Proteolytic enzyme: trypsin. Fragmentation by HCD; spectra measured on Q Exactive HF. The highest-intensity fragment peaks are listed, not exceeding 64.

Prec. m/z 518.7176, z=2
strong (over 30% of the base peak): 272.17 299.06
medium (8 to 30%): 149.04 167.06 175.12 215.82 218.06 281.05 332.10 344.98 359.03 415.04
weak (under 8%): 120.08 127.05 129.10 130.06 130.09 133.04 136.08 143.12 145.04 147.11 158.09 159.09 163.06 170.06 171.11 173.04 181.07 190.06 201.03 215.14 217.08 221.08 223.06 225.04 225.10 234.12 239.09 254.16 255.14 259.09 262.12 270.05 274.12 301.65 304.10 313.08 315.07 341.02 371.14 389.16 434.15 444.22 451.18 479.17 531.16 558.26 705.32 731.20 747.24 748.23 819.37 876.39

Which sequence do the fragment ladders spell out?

The precursor has m/z 518.7176 and charge 2+, which gives a neutral mass of 1035.421 Da.

y ladder as read from the C-terminus, with water plus a proton (19.018) as the base:
y1 175.12: +156.10 = R
y2 272.17: +97.05 = P
y4 444.22: +172.05 = a gap that may be D + G (this step gives no order)
y5 558.26: +114.04 = N
y6 705.32: +147.06 = F
y7 819.37: +114.05 = N
y8 876.39: +57.02 = G
End of the y ladder to MH+: 160.04 = C(+57.02)

b series (read from the N-terminus; start 1.007, a proton):
b2 218.06: +217.05 = a gap that may be C(+57.02) + G (this step gives no order)
b3 332.10: +114.04 = N
b4 479.17: +147.07 = F

So far the sequence reads C[Carbamidomethyl]GNFN{172.05}PR, with masses in place of the unread parts.

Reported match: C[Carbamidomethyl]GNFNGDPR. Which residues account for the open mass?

Gap 172.05 -> GD (172.048)
Its calculated mass is 1035.419 Da, and the precursor gives 1035.421.

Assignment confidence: 0.99
Peak assignments:
- Imm-F, 120.08
- a1, 133.04
- y1-NH3, 158.09
- y1, 175.12
- a2, 190.06
- b2, 218.06
- NF-CO internal, 234.12
- y2-NH3, 255.14
- NF internal, 262.12
- y2, 272.17
- a3, 304.10
- b3-NH3, 315.07
- b3, 332.10
- y4, 444.22
- a4, 451.18
- b4, 479.17
- y5, 558.26
- y6, 705.32
- b7-H2O, 747.24
- b7-NH3, 748.23
- y7, 819.37
- y8, 876.39